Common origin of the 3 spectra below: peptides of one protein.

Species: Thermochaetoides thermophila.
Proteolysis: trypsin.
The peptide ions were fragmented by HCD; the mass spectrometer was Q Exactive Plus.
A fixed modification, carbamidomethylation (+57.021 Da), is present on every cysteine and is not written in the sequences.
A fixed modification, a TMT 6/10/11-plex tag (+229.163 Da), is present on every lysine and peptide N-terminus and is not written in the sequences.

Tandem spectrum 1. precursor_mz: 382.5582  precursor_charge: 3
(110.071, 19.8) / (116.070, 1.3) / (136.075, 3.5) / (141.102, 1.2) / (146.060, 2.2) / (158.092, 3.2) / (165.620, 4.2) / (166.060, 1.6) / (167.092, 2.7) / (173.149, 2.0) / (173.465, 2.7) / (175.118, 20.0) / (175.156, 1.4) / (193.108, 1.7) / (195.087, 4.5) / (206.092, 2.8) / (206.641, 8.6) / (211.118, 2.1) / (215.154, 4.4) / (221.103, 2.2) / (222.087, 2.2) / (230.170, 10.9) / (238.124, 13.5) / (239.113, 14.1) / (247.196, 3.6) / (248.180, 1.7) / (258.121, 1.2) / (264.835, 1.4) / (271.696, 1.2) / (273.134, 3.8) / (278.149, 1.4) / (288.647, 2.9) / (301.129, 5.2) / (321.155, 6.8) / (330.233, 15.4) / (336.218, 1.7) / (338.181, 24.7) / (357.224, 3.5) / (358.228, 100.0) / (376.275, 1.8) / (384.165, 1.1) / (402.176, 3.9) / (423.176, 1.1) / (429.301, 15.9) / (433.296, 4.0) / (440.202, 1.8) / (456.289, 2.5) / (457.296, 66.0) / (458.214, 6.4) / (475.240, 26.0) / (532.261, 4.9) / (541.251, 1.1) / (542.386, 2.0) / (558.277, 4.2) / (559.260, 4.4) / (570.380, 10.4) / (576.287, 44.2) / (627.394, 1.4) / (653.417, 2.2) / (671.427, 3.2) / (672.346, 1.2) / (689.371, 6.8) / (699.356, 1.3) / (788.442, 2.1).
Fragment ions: 175.12 [y1], 338.18 [y2], 475.24 [y3], 238.12 [y3++], 576.29 [y4], 288.65 [y4++], 689.37 [y5], 788.44 [y6], 358.23 [b1], 457.30 [b2], 570.38 [b3], 671.43 [b4], 158.09 [y1-NH3], 321.16 [y2-NH3], 458.21 [y3-NH3], 558.28 [y4-H2O], 559.26 [y4-NH3], 672.35 [y5-NH3], 653.42 [b4-H2O], 330.23 [a1], 429.30 [a2], 542.39 [a3], 211.12 [internal-TH-CO], 221.10 [internal-TH-H2O], 239.11 [internal-TH], 273.13 [internal-HY-CO], 301.13 [internal-HY], 384.17 [internal-THY-H2O], 402.18 [internal-THY], 110.07 [H immonium], 136.08 [Y immonium], 230.17 [cleaved tag]
Peptide call: QVITHYR
Confidence: 99%
Also possible: none

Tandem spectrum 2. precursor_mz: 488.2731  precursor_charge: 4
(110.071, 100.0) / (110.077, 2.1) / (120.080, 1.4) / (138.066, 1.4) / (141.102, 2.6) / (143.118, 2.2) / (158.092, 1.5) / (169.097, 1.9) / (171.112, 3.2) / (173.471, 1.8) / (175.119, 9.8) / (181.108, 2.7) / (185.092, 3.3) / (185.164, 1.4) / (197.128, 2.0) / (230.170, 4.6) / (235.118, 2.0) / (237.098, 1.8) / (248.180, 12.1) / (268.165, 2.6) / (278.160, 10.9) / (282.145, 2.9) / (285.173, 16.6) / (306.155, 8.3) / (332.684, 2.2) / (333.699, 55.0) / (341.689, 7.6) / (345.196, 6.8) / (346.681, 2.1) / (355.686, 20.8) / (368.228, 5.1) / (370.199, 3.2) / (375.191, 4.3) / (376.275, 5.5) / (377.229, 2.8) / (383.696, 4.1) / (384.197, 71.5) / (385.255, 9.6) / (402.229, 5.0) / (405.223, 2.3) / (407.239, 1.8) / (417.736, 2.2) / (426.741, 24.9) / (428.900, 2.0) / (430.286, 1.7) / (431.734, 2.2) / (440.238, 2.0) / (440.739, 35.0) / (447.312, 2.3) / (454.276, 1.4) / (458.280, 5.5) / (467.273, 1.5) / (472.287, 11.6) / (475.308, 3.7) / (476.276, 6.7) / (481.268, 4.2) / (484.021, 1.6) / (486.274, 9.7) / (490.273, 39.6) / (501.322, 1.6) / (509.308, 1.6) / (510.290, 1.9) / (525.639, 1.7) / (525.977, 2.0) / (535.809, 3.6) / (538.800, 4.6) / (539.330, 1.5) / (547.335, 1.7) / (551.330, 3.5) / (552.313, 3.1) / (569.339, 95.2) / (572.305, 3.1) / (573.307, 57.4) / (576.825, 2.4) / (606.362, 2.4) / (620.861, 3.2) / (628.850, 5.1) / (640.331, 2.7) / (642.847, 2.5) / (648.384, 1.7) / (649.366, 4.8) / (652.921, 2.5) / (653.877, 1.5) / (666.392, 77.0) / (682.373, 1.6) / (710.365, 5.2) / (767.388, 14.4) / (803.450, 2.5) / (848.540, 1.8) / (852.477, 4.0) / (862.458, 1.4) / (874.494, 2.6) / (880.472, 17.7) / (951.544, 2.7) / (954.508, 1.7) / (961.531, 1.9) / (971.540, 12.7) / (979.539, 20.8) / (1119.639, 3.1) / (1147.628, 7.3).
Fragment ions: 175.12 [y1], 385.26 [y3], 472.29 [y4], 569.34 [y5], 285.17 [y5++], 666.39 [y6], 333.70 [y6++], 803.45 [y7], 402.23 [y7++], 874.49 [y8], 971.54 [y9], 486.27 [y9++], 535.81 [y10++], 620.86 [y12++], 345.20 [b1], 458.28 [b2], 573.31 [b3], 710.37 [b4], 355.69 [b4++], 767.39 [b5], 384.20 [b5++], 880.47 [b6], 440.74 [b6++], 979.54 [b7], 490.27 [b7++], 538.80 [b8++], 1147.63 [b9], 642.85 [b10++], 428.90 [b10+++], 158.09 [y1-NH3], 368.23 [y3-NH3], 454.28 [y4-H2O], 551.33 [y5-H2O], 552.31 [y5-NH3], 648.38 [y6-H2O], 649.37 [y6-NH3], 954.51 [y9-NH3], 346.68 [b4-H2O++], 375.19 [b5-H2O++], 862.46 [b6-H2O], 431.73 [b6-H2O++], 961.53 [b7-H2O], 481.27 [b7-H2O++], 682.37 [b11-H2O++], 430.29 [a2], 852.48 [a6], 951.54 [a7], 1119.64 [a9], 484.02 [prec-NH3++++], 141.10 [internal-PA-CO], 143.12 [internal-GI-CO], 169.10 [internal-PA], 171.11 [internal-GI], 185.09 [internal-PS], 197.13 [internal-VP], 235.12 [internal-HP], 268.17 [internal-VPA], 282.15 [internal-PPS], 306.16 [internal-PAH], 405.22 [internal-VPAH], 407.24 [internal-HGIV], 110.07 [H immonium], 230.17 [cleaved tag]
Peptide call: DIDHGIVPAHPPSPLR
Confidence: 99%
Also possible: none

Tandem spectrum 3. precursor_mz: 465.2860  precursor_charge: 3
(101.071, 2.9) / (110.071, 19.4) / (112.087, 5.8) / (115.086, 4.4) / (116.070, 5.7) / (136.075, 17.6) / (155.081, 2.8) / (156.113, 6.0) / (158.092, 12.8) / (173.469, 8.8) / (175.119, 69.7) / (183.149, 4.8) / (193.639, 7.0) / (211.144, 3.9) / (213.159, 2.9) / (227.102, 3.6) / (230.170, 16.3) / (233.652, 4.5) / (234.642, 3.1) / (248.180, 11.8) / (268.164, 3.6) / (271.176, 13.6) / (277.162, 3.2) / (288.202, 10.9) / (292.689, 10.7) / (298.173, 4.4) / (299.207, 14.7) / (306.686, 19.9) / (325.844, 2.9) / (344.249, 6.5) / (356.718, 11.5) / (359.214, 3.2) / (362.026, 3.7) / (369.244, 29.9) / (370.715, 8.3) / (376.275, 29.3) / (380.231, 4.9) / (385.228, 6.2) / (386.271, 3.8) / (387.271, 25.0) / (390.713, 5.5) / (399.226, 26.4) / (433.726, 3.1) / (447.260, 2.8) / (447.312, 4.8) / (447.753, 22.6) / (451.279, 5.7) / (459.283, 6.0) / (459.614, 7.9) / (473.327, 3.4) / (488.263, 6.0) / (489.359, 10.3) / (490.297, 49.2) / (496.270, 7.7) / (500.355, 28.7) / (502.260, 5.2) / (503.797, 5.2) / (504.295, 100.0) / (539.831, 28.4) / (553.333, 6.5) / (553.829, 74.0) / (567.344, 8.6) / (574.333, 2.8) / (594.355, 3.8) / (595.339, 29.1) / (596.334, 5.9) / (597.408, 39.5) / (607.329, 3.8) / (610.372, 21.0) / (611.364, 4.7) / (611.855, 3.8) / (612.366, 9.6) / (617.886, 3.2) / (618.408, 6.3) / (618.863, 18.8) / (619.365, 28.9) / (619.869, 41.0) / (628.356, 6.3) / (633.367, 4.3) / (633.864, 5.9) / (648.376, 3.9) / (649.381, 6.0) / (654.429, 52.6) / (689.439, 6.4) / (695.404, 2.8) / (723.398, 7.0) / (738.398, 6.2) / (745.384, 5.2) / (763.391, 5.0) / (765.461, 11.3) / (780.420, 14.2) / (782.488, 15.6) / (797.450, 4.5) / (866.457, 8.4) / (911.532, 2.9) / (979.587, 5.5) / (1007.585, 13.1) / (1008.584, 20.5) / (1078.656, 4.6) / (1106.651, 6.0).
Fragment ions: 175.12 [y1], 288.20 [y2], 387.27 [y3], 500.36 [y4], 597.41 [y5], 299.21 [y5++], 654.43 [y6], 782.49 [y7], 911.53 [y8], 1008.58 [y9], 386.27 [b1], 193.64 [b1++], 612.37 [b3], 306.69 [b3++], 370.72 [b4++], 797.45 [b5], 399.23 [b5++], 447.75 [b6++], 1007.59 [b7], 504.30 [b7++], 1106.65 [b8], 553.83 [b8++], 610.37 [b9++], 158.09 [y1-NH3], 271.18 [y2-NH3], 765.46 [y7-NH3], 447.26 [y8-H2O++], 233.65 [b2-NH3++], 594.36 [b3-H2O], 595.34 [b3-NH3], 298.17 [b3-NH3++], 723.40 [b4-NH3], 780.42 [b5-NH3], 390.71 [b5-NH3++], 979.59 [a7], 1078.66 [a8], 459.28 [prec-H2O+++], 459.61 [prec-NH3+++], 155.08 [internal-GP], 183.15 [internal-PL-CO], 211.14 [internal-PL], 213.16 [internal-LV], 227.10 [internal-PE], 268.16 [internal-GPL], 101.07 [Q immonium], 112.09 [R-NH3 immonium], 230.17 [cleaved tag]
Peptide call: RPEQGPLVLR
Confidence: 99%
Also possible: none

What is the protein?
DUF8035 domain-containing protein (CTHT_0014550, G0S1R6, Chaetomium thermophilum).

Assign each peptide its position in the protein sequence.
RPEQGPLVLR (49-58), QVITHYR (173-179), DIDHGIVPAHPPSPLR (180-195).

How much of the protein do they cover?
33 out of 562 residues (6%).